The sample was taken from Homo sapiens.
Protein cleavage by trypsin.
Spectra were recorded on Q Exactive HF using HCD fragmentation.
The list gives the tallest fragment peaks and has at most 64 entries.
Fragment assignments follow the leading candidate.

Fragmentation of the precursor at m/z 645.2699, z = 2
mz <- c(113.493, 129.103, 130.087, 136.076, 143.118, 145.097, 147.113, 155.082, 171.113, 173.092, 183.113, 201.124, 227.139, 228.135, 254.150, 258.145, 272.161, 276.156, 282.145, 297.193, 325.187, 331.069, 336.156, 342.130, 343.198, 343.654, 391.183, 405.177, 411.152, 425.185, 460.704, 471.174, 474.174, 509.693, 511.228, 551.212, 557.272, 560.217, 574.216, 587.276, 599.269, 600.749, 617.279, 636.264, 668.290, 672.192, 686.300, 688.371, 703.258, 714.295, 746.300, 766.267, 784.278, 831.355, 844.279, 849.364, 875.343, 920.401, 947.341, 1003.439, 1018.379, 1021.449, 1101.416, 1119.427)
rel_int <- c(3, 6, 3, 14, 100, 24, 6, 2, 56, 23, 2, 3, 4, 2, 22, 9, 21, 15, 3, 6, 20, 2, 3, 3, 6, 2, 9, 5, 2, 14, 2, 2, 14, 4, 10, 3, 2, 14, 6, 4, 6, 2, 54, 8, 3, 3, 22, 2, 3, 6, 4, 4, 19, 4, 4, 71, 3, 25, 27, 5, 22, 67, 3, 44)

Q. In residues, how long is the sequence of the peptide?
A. Residue count: 11.

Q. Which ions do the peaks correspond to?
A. [(129.103, "y1-H2O"), (130.087, "y1-NH3"), (136.076, "imm(Y)"), (143.118, "a2"), (145.097, "int(TA-CO)"), (147.113, "y1"), (155.082, "int(TA-H2O)"), (171.113, "b2"), (173.092, "int(TA)"), (183.113, "int(VT-H2O)"), (201.124, "int(VT)"), (254.150, "b3-H2O"), (258.145, "y2-H2O"), (272.161, "b3"), (276.156, "y2"), (325.187, "b4-H2O"), (331.069, "int(YS[+79.9663])"), (336.156, "int(TAY)"), (342.130, "int(PED)"), (343.198, "b4"), (343.654, "y6-H3PO4++"), (391.183, "y3"), (425.185, "y7-H3PO4++"), (460.704, "y8-H3PO4++"), (471.174, "int(PEDE)"), (474.174, "y7++"), (509.693, "y8++"), (511.228, "y9-H3PO4++"), (551.212, "y9-H2O++"), (560.217, "y9++"), (599.269, "y5-H2O"), (600.749, "y10-H2O++"), (617.279, "y5"), (636.264, "p-H2O++"), (686.300, "y6-H3PO4"), (766.267, "y6-H2O"), (784.278, "y6"), (849.364, "y7-H3PO4"), (920.401, "y8-H3PO4"), (947.341, "y7"), (1018.379, "y8"), (1021.449, "y9-H3PO4"), (1101.416, "y9-H2O"), (1119.427, "y9")]

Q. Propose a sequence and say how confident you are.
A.
* AVTAYS[+79.9663]PEDEK, secure, 99%

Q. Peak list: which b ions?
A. b2, b3 and b4.